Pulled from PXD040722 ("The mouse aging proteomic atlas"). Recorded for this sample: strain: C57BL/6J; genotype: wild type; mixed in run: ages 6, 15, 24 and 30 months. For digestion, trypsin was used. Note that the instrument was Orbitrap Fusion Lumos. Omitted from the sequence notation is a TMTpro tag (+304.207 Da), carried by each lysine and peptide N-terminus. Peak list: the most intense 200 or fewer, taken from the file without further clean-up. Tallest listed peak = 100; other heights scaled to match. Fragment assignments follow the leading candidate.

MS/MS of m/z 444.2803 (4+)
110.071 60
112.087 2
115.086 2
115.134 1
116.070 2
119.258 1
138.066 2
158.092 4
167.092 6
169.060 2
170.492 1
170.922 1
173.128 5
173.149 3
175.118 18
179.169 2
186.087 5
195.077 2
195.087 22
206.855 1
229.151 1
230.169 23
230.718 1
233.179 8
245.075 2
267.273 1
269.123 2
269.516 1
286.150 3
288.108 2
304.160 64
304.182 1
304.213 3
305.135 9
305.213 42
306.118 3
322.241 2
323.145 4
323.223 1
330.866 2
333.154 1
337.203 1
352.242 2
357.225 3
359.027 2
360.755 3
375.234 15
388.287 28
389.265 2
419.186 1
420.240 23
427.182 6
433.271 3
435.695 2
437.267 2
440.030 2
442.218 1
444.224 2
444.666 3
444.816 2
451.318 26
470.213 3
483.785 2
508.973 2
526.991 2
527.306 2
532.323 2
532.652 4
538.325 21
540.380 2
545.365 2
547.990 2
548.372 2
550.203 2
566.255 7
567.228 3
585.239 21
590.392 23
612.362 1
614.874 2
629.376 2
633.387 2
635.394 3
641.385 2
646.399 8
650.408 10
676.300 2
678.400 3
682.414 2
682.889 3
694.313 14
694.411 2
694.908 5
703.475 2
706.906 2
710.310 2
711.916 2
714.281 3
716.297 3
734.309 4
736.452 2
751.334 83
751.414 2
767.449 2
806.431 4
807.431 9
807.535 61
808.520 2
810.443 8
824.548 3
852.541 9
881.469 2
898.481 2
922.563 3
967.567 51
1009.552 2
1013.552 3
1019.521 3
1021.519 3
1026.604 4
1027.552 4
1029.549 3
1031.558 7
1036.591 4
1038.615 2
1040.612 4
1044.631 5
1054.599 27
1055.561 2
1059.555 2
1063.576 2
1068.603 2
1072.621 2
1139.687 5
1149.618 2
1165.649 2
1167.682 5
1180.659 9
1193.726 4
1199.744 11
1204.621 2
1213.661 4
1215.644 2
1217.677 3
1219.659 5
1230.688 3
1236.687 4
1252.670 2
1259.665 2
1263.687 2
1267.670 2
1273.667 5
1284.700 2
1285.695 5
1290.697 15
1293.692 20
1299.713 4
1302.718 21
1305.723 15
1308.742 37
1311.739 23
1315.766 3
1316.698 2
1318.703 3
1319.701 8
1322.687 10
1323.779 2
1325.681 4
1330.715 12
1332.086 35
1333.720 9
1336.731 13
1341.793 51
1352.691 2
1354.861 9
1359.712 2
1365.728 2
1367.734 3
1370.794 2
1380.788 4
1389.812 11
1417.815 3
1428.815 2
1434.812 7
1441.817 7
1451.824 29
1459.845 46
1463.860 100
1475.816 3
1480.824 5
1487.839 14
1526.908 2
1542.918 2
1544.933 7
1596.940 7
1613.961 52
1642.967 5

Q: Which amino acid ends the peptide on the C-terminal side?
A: It is lysine (K).

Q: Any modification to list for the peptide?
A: No, none.

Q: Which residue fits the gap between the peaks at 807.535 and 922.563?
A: The gap is 115.028, which matches aspartate (D), residue mass 115.027.

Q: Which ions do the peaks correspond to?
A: 451.318 y_1+; 304.213 y_2++; 360.755 y_3++; 807.535 y_4+; 922.563 y_5+; 1354.861 y_6+; 420.240 b_1+; 852.541 b_2+; 967.567 b_3+; 1054.599 b_4+; 1167.682 b_5+; 1323.779 b_6+; 590.392 y_2-NH3+; 703.475 y_3-NH3+; 352.242 y_3-NH3++; 1036.591 b_4-H2O+; 824.548 a_2+; 1026.604 a_4+; 1139.687 a_5+; 112.087 imm(R-NH3); 305.213 cleaved tag

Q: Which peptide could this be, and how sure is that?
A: DKDSIRK, 99%

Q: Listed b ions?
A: b1, b2, b3, b4, b5 and b6.

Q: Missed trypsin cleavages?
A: The missed-cleavage count is 2, with no cut after K2 and R6.

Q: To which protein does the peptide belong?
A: NADH dehydrogenase [ubiquinone] 1 alpha subcomplex subunit 9, mitochondrial (Ndufa9, Q9DC69), residues 112 to 118.

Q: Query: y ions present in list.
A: y1, y2, y3, y4, y5 and y6.